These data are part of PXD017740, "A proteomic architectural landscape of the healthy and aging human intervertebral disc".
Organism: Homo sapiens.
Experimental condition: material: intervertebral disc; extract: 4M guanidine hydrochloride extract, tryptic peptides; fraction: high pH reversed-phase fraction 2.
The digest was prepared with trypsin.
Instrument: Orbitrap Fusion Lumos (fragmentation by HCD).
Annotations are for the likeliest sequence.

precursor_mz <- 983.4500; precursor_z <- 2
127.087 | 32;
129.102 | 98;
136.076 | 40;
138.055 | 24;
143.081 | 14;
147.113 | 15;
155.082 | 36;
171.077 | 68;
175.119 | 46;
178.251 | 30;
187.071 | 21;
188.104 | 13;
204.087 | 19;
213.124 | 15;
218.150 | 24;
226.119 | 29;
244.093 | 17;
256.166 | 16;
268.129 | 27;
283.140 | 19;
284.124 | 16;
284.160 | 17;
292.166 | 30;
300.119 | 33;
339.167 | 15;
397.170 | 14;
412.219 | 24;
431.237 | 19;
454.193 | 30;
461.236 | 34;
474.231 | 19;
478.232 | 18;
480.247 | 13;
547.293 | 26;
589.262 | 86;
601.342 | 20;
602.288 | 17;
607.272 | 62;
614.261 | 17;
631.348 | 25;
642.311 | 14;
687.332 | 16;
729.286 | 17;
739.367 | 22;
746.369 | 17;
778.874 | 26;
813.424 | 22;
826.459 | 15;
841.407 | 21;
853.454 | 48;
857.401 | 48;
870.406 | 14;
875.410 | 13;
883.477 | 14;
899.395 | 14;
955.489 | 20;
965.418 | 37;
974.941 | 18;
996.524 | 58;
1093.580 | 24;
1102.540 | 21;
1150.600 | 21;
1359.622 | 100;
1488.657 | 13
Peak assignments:
y1	147.113
y2	218.150
y4	461.236
y7	746.369
y8	875.410
y11	1102.540
y13	1359.622
y14	1488.657
b2	187.071
b4	478.232
b5	607.272
y1-H2O	129.102
y8-H2O	857.401
b5-H2O	589.262
precursor-NH3²⁺	974.941
int(PC(+57.02)GGLE)	614.261
Y immonium	136.076
Possible sequences:
#1 EGYKEPC(+57.02)GGLEDAVNEAK: high
Molecular formula: C82H128N22O32S; Theoretical neutral mass: 1964.8786 Da; Matched intensity: 36%; Backbone bonds with an ion: 9 of 17; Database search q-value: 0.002; Source protein: Collagen alpha-1(VI) chain (COL6A1, P12109); Protein positions: 163-180; Species: Homo sapiens; Cleavage: one end was not made by the enzyme; Residues whose order the peaks leave open: E1-G2, Y3-K4, P6-C7, G8-L10, D12-V14, N15-E16